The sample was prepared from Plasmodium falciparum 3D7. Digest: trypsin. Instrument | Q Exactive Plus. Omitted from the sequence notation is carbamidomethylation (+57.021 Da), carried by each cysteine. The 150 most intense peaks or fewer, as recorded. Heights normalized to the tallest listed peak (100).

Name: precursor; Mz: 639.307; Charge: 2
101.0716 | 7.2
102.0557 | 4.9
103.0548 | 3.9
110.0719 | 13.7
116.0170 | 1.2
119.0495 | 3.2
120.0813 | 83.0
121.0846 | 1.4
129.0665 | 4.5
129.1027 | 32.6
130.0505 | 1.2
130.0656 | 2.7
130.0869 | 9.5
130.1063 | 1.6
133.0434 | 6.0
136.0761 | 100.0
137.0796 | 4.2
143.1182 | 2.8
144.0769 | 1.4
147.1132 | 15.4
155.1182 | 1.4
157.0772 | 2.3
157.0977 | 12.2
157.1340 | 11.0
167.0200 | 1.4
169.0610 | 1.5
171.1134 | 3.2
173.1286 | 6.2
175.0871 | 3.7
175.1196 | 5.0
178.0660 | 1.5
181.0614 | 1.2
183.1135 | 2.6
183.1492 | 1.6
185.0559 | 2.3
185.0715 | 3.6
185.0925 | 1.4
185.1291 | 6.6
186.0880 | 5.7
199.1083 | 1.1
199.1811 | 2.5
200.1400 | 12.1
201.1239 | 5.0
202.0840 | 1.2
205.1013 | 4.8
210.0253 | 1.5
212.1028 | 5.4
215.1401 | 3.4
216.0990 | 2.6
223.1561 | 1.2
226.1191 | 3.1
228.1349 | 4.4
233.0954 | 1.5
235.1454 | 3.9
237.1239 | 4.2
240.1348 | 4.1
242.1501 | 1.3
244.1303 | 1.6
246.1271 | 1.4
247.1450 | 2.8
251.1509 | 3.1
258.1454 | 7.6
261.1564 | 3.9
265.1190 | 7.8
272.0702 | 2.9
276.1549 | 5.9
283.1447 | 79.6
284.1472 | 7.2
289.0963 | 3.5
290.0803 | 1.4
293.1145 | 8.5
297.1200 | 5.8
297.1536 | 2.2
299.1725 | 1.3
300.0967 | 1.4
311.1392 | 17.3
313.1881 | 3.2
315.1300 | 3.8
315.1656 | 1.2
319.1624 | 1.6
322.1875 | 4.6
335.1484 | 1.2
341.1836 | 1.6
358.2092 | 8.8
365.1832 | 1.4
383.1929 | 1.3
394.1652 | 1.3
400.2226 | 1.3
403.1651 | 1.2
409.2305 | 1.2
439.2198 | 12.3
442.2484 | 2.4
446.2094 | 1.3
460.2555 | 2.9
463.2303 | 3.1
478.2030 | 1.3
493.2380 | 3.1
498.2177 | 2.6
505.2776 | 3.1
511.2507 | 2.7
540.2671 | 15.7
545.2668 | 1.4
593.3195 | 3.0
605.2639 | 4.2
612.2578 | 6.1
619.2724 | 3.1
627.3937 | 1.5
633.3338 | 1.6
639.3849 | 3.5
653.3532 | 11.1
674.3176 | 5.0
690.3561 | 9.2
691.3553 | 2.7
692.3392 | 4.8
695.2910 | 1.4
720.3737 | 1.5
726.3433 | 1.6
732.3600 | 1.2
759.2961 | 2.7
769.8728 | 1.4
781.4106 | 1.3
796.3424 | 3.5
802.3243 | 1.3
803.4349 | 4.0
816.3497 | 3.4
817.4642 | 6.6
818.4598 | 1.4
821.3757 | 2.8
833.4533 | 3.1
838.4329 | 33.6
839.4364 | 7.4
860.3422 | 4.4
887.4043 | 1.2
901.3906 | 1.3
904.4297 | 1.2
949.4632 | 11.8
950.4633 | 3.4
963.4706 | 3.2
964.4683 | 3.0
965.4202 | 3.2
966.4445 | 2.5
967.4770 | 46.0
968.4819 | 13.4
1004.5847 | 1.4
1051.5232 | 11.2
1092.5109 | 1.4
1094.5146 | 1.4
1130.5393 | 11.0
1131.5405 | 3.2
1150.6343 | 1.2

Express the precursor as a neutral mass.
From (m/z − 1.00728) × 2 we get 1276.599 Da.

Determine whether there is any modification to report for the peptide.
No, nothing to report.

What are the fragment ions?
Y immonium	136.0761
F immonium	120.0813
a2	283.1447
y8	967.4770
y7	838.4329
y1-18	129.1027
b2	311.1392
y4	540.2671
y1	147.1132
y8 iso1	968.4819
y3	439.2198
y8-18	949.4632
y5	653.3532
y9	1130.5393
y1-17	130.0869
int YE	293.1145
int TY	265.1190
y2-18	258.1454
y7 iso1	839.4364
a2 iso1	284.1472
Q immonium	101.0716
y2	276.1549
int EGQ-18	297.1200
int GQ	186.0880
E immonium	102.0557
Y immonium iso1	137.0796
int TY-28	237.1239
int EGQ	315.1300
int LT	215.1401
y8-18 iso1	950.4633
y9 iso1	1131.5405
F immonium iso1	121.0846
int GQLT	400.2226
int GQL	299.1725
int QL	242.1501
y6	781.4106
int TYE	394.1652

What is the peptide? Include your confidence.
FYEGQLTYEK
Estimated confidence: 99%
Close rivals: nothing close

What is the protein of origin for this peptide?
Plasmepsin I (PMI, Q7KQM4), residues 300 to 309.

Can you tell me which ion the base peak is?
At m/z 136.0761: Y immonium, corresponding to the immonium ion of tyrosine.